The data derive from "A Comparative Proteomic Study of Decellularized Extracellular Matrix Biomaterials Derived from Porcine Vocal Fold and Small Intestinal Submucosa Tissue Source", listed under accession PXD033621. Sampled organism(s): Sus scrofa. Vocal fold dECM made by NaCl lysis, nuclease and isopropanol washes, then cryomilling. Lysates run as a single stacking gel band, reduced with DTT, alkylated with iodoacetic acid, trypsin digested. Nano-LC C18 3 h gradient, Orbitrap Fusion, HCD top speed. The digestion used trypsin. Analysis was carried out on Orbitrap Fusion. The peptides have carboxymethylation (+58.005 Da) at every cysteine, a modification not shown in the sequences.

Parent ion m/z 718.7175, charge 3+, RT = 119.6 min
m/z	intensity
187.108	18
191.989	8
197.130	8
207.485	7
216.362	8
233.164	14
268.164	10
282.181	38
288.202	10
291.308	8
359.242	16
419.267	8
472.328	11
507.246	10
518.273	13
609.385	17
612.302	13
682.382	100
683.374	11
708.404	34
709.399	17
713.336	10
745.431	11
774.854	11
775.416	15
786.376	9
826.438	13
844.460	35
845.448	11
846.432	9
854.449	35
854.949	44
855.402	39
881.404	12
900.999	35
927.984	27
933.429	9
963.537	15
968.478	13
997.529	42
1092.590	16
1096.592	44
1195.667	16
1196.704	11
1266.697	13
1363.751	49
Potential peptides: {"VSLFGTDAPAVVNCLHILAR": "99%"}
Modifications: only the fixed ones; Chemical formula: C96H156N26O28S; Cleavages seen: 12 of 19; Neutral mass: 2153.131 Da
Fragment ions: 682.382 -> y12++, 1363.751 -> y12, 854.949 -> y16++ M+1, 1096.592 -> y9, 997.529 -> y8, 282.181 -> b3-H2O, 854.449 -> y16++, 927.984 -> y17++, 187.108 -> b2, 609.385 -> y5, 709.399 -> y13-NH3++, 359.242 -> y3, 1195.667 -> y10, 775.416 -> y14++, 1266.697 -> y11, 845.448 -> y16-H2O++, 472.328 -> y4